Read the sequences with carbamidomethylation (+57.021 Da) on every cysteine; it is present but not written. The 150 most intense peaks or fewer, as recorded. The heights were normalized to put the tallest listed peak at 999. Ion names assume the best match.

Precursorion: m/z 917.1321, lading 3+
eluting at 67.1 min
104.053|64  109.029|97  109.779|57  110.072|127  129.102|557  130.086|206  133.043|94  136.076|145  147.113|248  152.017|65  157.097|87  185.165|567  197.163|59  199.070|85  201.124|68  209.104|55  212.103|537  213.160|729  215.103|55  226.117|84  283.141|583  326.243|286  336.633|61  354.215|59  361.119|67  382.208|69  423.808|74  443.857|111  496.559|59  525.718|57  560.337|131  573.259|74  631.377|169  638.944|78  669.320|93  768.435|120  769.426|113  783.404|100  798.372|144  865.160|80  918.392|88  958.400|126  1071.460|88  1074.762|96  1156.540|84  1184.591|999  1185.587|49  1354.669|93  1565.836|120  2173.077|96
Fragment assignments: immonium M (104.053); immonium H (110.072); y1-H2O (129.102); y1-NH3 (130.086); immonium C(cam) (133.043); y1 (147.113); a3 (226.117); int. PNA (283.141); int. AEC (361.119); int. PNAV (382.208); y6 (560.337); y7 (631.377); b7 (669.320); y8 (768.435); y16++ (783.404); b8 (798.372); b9 (958.400); b10 (1071.460); y12 (1184.591); y12 isotope (1185.587); y16 (1565.836)
First choice: (pyro)-QAASEKAECLLPNAVGEMVHAGVGSIK
Confidence: 0.90
Modifications: cyclisation to pyroglutamate on the N-terminus | Molecular formula: C117H193N33O39S2 | Theoretical neutral mass: 2748.3575 Da | Precursor mass error: +6.2 ppm | Explained intensity: 51% | Bond coverage: 10 of 26 | Protein: Nucleotidyl transferase domain-containing protein (FUT82_15020, A0A0B7GYW3) | Residues the ladder does not order: Q1-A7, P12-V15, G16-V19, G22-I26

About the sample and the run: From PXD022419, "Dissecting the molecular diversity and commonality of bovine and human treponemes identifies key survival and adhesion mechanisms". Recorded for this sample: material: cell pellet. The protease used was trypsin. Data acquired on Q Exactive.